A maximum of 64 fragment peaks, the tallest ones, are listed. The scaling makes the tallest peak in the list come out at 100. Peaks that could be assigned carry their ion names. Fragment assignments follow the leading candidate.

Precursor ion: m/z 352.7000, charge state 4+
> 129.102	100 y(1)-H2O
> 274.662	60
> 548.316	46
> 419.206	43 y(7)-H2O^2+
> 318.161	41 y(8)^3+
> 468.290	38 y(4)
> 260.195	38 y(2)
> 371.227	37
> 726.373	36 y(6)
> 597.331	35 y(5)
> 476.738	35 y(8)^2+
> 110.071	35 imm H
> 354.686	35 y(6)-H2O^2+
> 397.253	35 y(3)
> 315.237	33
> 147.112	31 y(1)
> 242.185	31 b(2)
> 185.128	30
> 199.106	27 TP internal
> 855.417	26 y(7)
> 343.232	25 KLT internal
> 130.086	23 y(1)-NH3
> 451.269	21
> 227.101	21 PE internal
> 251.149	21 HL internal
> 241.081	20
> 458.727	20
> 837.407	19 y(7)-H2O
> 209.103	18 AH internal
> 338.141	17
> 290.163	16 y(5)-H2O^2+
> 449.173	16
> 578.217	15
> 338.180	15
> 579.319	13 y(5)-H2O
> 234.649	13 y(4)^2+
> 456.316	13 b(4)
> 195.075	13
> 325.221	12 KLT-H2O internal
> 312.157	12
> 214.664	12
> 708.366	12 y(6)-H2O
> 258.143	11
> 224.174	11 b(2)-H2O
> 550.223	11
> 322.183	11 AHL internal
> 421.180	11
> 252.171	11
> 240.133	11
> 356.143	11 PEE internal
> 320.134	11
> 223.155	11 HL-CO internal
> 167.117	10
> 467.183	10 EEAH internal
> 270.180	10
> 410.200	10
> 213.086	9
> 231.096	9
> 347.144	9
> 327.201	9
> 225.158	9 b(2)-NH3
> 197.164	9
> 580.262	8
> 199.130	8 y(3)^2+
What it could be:
#1 IKLTPEEEAHLK: very high, 98%
Mods: none; Chemical formula: C63H106N16O20; Calculated mass: 1406.7769 Da; Mass error: -4.3 ppm; Share of listed intensity explained: 62%; Backbone bonds with an ion: 9 of 11

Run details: The sample analysed here came from Homo sapiens. Proteins were digested with trypsin. Method used for fragmentation: HCD.